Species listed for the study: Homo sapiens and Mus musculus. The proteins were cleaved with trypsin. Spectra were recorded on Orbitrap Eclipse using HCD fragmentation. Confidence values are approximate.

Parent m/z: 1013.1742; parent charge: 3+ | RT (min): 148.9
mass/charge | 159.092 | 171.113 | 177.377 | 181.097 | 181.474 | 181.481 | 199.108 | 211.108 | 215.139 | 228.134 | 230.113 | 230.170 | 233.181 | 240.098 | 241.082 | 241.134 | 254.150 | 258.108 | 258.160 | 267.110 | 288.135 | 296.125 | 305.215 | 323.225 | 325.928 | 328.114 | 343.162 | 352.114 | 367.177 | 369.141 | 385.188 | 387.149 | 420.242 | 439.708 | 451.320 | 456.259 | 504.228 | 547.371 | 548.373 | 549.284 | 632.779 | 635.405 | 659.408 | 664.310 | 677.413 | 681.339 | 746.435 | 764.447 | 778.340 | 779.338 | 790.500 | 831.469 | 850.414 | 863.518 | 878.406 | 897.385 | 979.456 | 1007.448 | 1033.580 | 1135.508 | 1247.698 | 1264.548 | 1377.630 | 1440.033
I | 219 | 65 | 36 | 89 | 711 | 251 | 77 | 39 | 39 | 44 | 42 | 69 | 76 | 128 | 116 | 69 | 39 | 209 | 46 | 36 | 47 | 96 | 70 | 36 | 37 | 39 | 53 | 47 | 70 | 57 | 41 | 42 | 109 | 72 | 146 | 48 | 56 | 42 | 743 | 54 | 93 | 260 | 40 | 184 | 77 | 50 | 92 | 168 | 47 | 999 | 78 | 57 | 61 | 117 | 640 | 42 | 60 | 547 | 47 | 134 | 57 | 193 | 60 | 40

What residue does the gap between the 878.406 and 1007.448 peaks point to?
The gap is 129.042, which matches glutamate (E), residue mass 129.043.

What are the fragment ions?
y1 (451.32) | y2 (548.37) | y3 (635.41) | y4 (764.45) | y5 (863.52) | y8 (1247.70) | b1 (420.24) | b2 (549.28) | b3 (664.31) | b4 (779.34) | b5 (878.41) | b6 (1007.45) | b7 (1135.51) | b8 (1264.55) | b9 (1377.63) | y4-H2O (746.44) | a5 (850.41) | a6 (979.46) | internal PT-CO (171.11) | internal PT-H2O (181.10) | internal PT (199.11) | internal NL (228.13) | internal EQ-CO (230.11) | internal EQ-H2O (240.10) | internal EQ (258.11) | internal TW (288.14) | internal NLD (343.16) | internal PTW-H2O (367.18) | internal EQE-H2O (369.14) | internal PTW (385.19) | internal EQE (387.15) | W immonium (159.09) | whole tag (305.22)

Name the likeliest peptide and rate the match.
[+304.2071]-DEDDVEQELANLDPTWVESPK[+304.2071] (99%)

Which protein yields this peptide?
SRSF protein kinase 2 (Srpk2, O54781, Mus musculus), residues 360 to 380.

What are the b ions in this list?
b1, b2, b3, b4, b5, b6, b7, b8 and b9.